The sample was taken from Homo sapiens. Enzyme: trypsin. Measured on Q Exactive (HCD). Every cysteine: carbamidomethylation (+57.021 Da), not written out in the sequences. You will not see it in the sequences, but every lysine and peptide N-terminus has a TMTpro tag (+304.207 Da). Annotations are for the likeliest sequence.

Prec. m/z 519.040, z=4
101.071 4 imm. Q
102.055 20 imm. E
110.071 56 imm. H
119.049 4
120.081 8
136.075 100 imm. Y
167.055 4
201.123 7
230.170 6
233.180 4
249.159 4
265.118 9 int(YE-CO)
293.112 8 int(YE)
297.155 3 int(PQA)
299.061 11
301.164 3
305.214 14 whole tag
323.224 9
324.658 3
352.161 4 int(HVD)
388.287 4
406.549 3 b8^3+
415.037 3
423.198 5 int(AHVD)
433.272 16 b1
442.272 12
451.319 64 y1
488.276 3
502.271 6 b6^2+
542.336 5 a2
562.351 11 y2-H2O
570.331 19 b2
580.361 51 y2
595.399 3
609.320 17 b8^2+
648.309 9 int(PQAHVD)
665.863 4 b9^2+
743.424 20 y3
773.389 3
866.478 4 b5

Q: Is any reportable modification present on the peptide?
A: No, there is none to report.

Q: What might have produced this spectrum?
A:
  QHPQAHVDIYEK, probability 99%